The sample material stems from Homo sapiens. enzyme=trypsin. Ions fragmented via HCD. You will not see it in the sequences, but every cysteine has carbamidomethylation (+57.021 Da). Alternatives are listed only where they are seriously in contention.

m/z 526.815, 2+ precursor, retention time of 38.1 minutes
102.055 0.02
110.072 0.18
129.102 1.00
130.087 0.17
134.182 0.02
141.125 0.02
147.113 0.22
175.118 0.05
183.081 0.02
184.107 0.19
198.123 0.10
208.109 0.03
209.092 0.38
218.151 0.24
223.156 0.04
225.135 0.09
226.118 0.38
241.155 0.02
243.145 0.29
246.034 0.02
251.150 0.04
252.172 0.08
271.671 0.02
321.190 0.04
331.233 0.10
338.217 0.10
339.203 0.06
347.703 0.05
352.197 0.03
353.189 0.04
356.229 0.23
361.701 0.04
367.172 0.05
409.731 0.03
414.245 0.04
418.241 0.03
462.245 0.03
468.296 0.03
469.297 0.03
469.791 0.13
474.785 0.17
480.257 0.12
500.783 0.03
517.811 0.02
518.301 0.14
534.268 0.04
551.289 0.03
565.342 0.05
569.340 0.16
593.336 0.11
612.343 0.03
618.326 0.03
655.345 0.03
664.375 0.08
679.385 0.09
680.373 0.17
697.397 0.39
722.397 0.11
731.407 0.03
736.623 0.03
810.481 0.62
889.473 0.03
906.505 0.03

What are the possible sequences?
NKIQTHLAK
Probability: 0.99
Not ruled out: none

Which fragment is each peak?
147.11 y1, 218.15 y2, 331.23 y3, 468.30 y4, 569.34 y5, 697.40 y6, 810.48 y7, 469.79 y8^2, 243.15 b2, 356.23 b3, 722.40 b6, 361.70 b6^2, 418.24 b7^2, 906.51 b8, 129.10 y1-H2O, 130.09 y1-NH3, 679.39 y6-H2O, 680.37 y6-NH3, 225.14 b2-H2O, 226.12 b2-NH3, 338.22 b3-H2O, 339.20 b3-NH3, 353.19 b6-NH3^2, 409.73 b7-NH3^2, 517.81 parent-H2O^2, 518.30 parent-NH3^2, 223.16 internal HL-CO, 251.15 internal HL, 352.20 internal THL, 367.17 internal QTH, 480.26 internal IQTH, 110.07 immonium H

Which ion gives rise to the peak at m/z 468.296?
Identity of m/z 468.296: y4 - the last 4 residues (HLAK), charge 1+.

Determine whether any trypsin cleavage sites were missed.
The count is 1, after K2.

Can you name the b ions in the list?
b2, b3, b6, b7 and b8.

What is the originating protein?
Tektin-3 (TEKT3, Q9BXF9), residues 359 to 367.